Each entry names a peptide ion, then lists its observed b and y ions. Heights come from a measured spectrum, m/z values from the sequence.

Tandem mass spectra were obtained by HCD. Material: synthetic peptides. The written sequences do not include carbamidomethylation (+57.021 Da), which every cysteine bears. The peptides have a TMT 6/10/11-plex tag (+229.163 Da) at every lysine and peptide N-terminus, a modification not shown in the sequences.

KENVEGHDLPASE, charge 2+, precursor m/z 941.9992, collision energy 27
(235.092,2) "y2+"
(403.182,23) "y4+"
(516.266,9) "y5+"
(558.327,1) "b6++"
(587.428,2) "b1+"
(626.856,11) "b7++"
(684.370,83) "b8++"
(716.471,2) "b2+"
(740.912,100) "b9++"
(768.352,2) "y7+"
(789.438,10) "b10++"
(824.957,22) "b11++"
(868.473,16) "b12++"
(929.582,2) "b4+"
(1058.625,6) "b5+"
(1115.646,3) "b6+"
(1252.705,3) "b7+"
(1367.732,9) "b8+"
(1480.816,9) "b9+"

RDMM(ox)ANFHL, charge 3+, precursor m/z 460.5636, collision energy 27
(132.102,6) "y1+"
(251.153,8) "b2++"
(269.161,12) "y2+"
(390.191,1) "b4++"
(416.229,2) "y3+"
(425.709,1) "b5++"
(482.731,39) "b6++"
(530.272,1) "y4+"
(556.265,100) "b7++"
(601.309,3) "y5+"
(624.794,13) "b8++"
(964.454,2) "b6+"
(1111.523,1) "b7+"

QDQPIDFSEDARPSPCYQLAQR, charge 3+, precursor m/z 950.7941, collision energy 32
(120.081,1) "immonium F"
(175.119,14) "y1+"
(303.178,1) "y2+"
(358.229,11) "b1+"
(374.215,1) "y3+"
(473.256,33) "b2+"
(487.299,2) "y4+"
(518.256,4) "y8++"
(601.314,18) "b3+"
(610.298,3) "y10++"
(615.357,1) "y5+"
(698.367,2) "b4+"
(723.867,100) "y12++"
(778.421,2) "y6+"
(781.381,8) "y13++"
(811.451,7) "b5+"
(816.397,14) "b12++"
(908.439,4) "b14++"
(926.478,26) "b6+"
(938.451,2) "y7+"
(962.952,35) "y16++"
(1020.466,3) "y17++"
(1035.504,6) "y8+"
(1036.981,2) "b16++"
(1073.547,4) "b7+"
(1118.513,2) "b17++"
(1122.536,2) "y9+"
(1125.534,13) "y19++"
(1160.578,2) "b8+"
(1182.542,7) "b18++"
(1189.563,14) "y20++"
(1219.589,20) "y10+"
(1239.084,5) "b19++"
(1247.077,5) "y21++"
(1274.602,5) "b20++"
(1289.621,5) "b9+"
(1338.632,8) "b21++"
(1404.648,20) "b10+"
(1446.727,3) "y12+"

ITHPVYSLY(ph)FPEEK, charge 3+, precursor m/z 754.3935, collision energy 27
(339.710,6) "b4++"
(343.254,4) "b1+"
(366.210,24) "y4++"
(376.276,18) "y1+"
(389.245,29) "b5++"
(439.745,12) "y5++"
(444.302,2) "b2+"
(470.776,24) "b6++"
(514.292,23) "b7++"
(570.834,6) "b8++"
(581.361,30) "b3+"
(634.361,9) "y3+"
(692.349,64) "b9++"
(731.414,100) "y4+"
(765.883,31) "b10++"
(777.482,15) "b5+"
(840.910,4) "y11++"
(878.482,34) "y5+"
(940.545,7) "b6+"
(1121.512,15) "y6+"
(1234.596,6) "y7+"
(1321.628,5) "y8+"
(1383.691,3) "b9+"
(1484.691,3) "y9+"

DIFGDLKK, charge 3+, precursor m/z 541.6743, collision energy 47
(345.197,100) "b1+"
(367.270,3) "y2++"
(376.276,51) "y1+"
(423.812,22) "y3++"
(458.281,26) "b2+"
(509.837,5) "y5++"
(583.371,9) "y6++"
(605.350,12) "b3+"
(624.374,1) "b7++"
(639.913,7) "y7++"
(662.371,5) "b4+"
(777.398,39) "b5+"
(846.618,2) "y3+"
(890.482,6) "b6+"
(1018.666,3) "y5+"

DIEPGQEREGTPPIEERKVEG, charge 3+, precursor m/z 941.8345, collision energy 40
(345.197,100) "b1+"
(409.258,4) "y5++"
(458.281,30) "b2+"
(473.780,5) "y6++"
(577.804,5) "b8++"
(587.324,59) "b3+"
(642.325,2) "b9++"
(643.369,4) "y9++"
(661.408,10) "y4+"
(670.836,2) "b10++"
(684.377,4) "b4+"
(691.896,8) "y10++"
(721.360,2) "b11++"
(741.398,7) "b5+"
(769.886,1) "b12++"
(770.930,3) "y12++"
(817.509,10) "y5+"
(835.452,2) "y13++"
(869.457,6) "b6+"
(913.502,2) "y14++"
(939.476,3) "b15++"
(946.552,11) "y6+"
(998.499,4) "b7+"
(1070.563,2) "y17++"
(1075.594,3) "y7+"
(1119.090,7) "y18++"
(1240.153,3) "y20++"
(1285.731,3) "y9+"
(1382.784,11) "y10+"
(1540.853,2) "y12+"

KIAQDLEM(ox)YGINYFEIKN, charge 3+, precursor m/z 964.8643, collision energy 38
(294.218,4) "b1++"
(350.760,6) "b2++"
(386.278,7) "b3++"
(450.308,8) "b4++"
(490.319,30) "y2+"
(507.821,100) "b5++"
(564.363,23) "b6++"
(587.428,14) "b1+"
(603.403,18) "y3+"
(628.884,75) "b7++"
(700.512,7) "b2+"
(702.402,22) "b8++"
(732.445,16) "y4+"
(771.549,5) "b3+"
(783.934,4) "b9++"
(812.444,8) "b10++"
(879.514,15) "y5+"
(899.608,4) "b4+"
(926.008,1) "b12++"
(1007.540,1) "b13++"
(1014.635,15) "b5+"
(1042.577,7) "y6+"
(1127.719,4) "b6+"
(1156.620,8) "y7+"
(1256.761,8) "b7+"
(1269.704,2) "y8+"
(1326.725,3) "y9+"

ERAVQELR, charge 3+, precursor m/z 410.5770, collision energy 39
(175.119,98) "y1+"
(258.161,36) "b2++"
(288.203,100) "y2+"
(293.679,9) "b3++"
(343.213,17) "b4++"
(359.213,15) "b1+"
(407.243,53) "b5++"
(417.246,27) "y3+"
(436.259,16) "y7++"
(471.764,87) "b6++"
(515.314,5) "b2+"
(545.304,55) "y4+"
(644.373,20) "y5+"
(685.419,3) "b4+"
(715.410,20) "y6+"
(813.478,2) "b5+"
(942.521,4) "b6+"

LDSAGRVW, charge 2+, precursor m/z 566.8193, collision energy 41
(205.097,22) "y1+"
(304.166,10) "y2+"
(343.254,17) "b1+"
(415.240,40) "b6++"
(458.281,54) "b2+"
(460.267,2) "y3+"
(464.774,4) "b7++"
(545.313,38) "b3+"
(616.350,35) "b4+"
(673.372,38) "b5+"
(675.357,100) "y6+"
(790.384,30) "y7+"

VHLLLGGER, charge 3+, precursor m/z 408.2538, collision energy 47
(175.119,34) "y1+"
(233.652,12) "b2++"
(329.239,100) "b1+"
(361.183,2) "y3+"
(418.204,20) "y4+"
(466.298,70) "b2+"
(531.289,14) "y5+"
(579.382,4) "b3+"
(644.373,4) "y6+"

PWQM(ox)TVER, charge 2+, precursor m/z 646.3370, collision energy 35
(175.119,100) "y1+"
(304.162,5) "y2+"
(327.223,2) "b1+"
(403.230,15) "y3+"
(504.278,12) "y4+"
(513.302,15) "b2+"
(641.361,33) "b3+"
(651.313,2) "y5+"
(779.372,2) "y6+"
(788.396,4) "b4+"
(889.444,6) "b5+"
(965.451,3) "y7+"
(988.512,4) "b6+"
(1117.555,6) "b7+"

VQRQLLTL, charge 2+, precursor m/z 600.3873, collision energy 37
(132.102,12) "y1+"
(233.150,70) "y2+"
(329.239,34) "b1+"
(371.232,48) "b4++"
(427.774,86) "b5++"
(457.297,20) "b2+"
(484.316,100) "b6++"
(534.840,84) "b7++"
(613.398,24) "b3+"
(743.477,7) "y6+"
(854.541,18) "b5+"
(871.536,28) "y7+"
(967.625,16) "b6+"